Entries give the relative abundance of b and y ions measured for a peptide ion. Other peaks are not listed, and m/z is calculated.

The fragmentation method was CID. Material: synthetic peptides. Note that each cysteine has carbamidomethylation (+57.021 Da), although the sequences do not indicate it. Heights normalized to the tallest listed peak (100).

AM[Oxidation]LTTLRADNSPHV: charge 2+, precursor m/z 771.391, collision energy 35
255.15 1 y2
352.20 5 y3
553.27 7 y5
662.35 1 y12^2
668.30 1 y6
712.85 20 b13^2
735.87 1 y13^2
739.34 100 y7
895.44 2 y8
989.51 9 b9
1008.52 1 y9
1103.55 2 b10
1109.57 2 y10
1190.58 8 b11

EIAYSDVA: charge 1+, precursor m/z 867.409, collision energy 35
314.17 2 b3
477.23 4 b4
554.25 9 y5
564.27 3 b5
625.28 6 y6
679.29 16 b6
778.36 100 b7

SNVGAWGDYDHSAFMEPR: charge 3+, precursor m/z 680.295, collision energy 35
202.08 3 b2
272.17 3 y2
301.15 4 b3
429.21 4 b5
532.25 2 y4
601.75 2 b11^2
615.29 4 b6
626.77 3 y10^2
645.26 1 b12^2
712.80 34 y12^2
754.32 2 b14^2
787.34 1 b8
805.84 52 y13^2
837.39 1 y7
841.36 15 y14^2
869.87 100 y15^2
884.36 4 b16^2
919.40 32 y16^2
974.45 2 y8

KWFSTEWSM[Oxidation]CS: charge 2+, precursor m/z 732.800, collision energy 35
266.08 28 y2
315.18 7 b2
325.67 1 b5^2
413.12 7 y3
462.25 15 b3
500.15 30 y4
526.75 4 b8^2
549.28 11 b4
600.26 7 b9^2
650.33 18 b5
680.28 100 b10^2
686.23 38 y5
779.37 44 b6
815.27 13 y6
916.32 11 y7
965.45 55 b7
1003.35 25 y8
1052.48 11 b8
1150.42 11 y9
1199.52 46 b9
1336.50 3 y10

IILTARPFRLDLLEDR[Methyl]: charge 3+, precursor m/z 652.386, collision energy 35
189.13 8 y1
227.18 7 b2
304.16 24 y2
340.26 1 b3
383.25 1 b7^2
433.20 2 y3
441.31 2 b4
444.25 1 y7^2
456.79 1 b8^2
512.34 2 b5
522.30 6 y8^2
534.84 17 b9^2
546.29 6 y4
591.38 5 b10^2
595.83 3 y9^2
644.36 15 y10^2
659.37 25 y5
668.45 5 b6
705.43 4 b12^2
722.41 1 y11^2
757.93 3 y12^2
761.98 12 b13^2
765.50 1 b7
774.40 5 y6
808.45 2 y13^2
826.50 100 b14^2
864.99 6 y14^2
884.01 69 b15^2
887.48 7 y7
912.57 8 b8
921.53 3 y15^2

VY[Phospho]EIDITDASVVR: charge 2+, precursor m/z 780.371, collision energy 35
274.19 5 y2
343.11 15 b2
373.26 9 y3
374.20 2 y7^2
460.29 17 y4
472.15 46 b3
531.32 15 y5
585.23 26 b4
609.32 1 y11^2
646.35 28 y6
700.26 38 b5
730.84 6 y12^2
747.40 100 y7
813.34 31 b6
860.48 30 y8
914.39 8 b7
975.51 70 y9
1029.42 7 b8
1088.59 21 y10
1100.45 11 b9
1187.49 4 b10
1217.64 18 y11
1286.56 3 b11
1385.62 5 b12

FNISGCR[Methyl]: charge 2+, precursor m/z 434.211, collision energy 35
189.13 2 y1
262.12 89 b2
303.66 5 y5^2
349.17 3 y2
360.68 2 y6^2
375.20 38 b3
406.19 36 y3
462.23 10 b4
493.22 100 y4
606.30 81 y5
720.35 5 y6

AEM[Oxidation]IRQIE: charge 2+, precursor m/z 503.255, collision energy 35
148.06 11 y1
201.09 9 b2
261.14 13 y2
329.70 4 y5^2
348.12 16 b3
373.19 16 b6^2
389.20 8 y3
403.22 27 y6^2
429.73 100 b7^2
461.21 10 b4
467.74 4 y7^2
545.30 28 y4
617.31 11 b5
658.39 20 y5
745.37 33 b6
805.42 25 y6
858.45 61 b7

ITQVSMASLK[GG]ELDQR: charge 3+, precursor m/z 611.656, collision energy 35
215.14 15 b2
303.18 34 y2
330.67 2 y5^2
343.20 7 b3
418.20 12 y3
442.27 10 b4
451.74 9 y6^2
508.28 7 y7^2
529.30 5 b5
531.29 9 y4
551.80 9 y8^2
587.31 9 y9^2
587.32 22 b10^2
651.84 4 b11^2
652.84 16 y10^2
660.34 19 b6
696.35 82 y11^2
708.38 2 b12^2
731.38 8 b7
745.89 100 y12^2
765.90 14 b13^2
809.91 84 y13^2
818.41 4 b8
829.92 3 b14^2
860.44 32 y14^2
902.47 3 y6
931.49 2 b9
1015.55 1 y7
1102.59 2 y8
1173.63 1 b10

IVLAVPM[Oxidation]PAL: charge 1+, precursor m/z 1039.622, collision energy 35
300.19 3 y3
397.28 1 b4
496.35 5 b5
544.28 100 y5
643.35 5 y6
714.39 4 y7
740.44 16 b7
827.47 6 y8
837.49 1 b8
908.53 9 b9

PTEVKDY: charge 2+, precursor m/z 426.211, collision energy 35
182.08 18 y1
199.11 39 b2
278.16 2 b5^2
297.11 30 y2
327.16 12 y5^2
328.15 23 b3
335.67 61 b6^2
377.68 4 y6^2
524.27 34 y4
555.31 22 b5
653.31 100 y5
670.34 13 b6
754.36 65 y6

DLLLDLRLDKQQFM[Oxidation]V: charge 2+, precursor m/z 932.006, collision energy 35
342.20 22 b3
412.19 11 y3
455.29 6 b4
534.31 6 b9^2
570.31 11 b5
647.35 33 y10^2
662.39 6 b11^2
668.31 6 y5
704.87 6 y11^2
726.41 22 b12^2
761.41 17 y12^2
796.40 44 y6
799.95 28 b13^2
817.95 22 y13^2
839.50 33 b7
873.47 28 b14^2
874.49 83 y14^2
911.43 11 y7
952.58 22 b8
1024.51 11 y8
1067.61 100 b9
1180.61 11 y9
1195.70 56 b10
1293.70 28 y10
1323.76 28 b11
1408.73 11 y11
1451.82 22 b12
1598.89 6 b13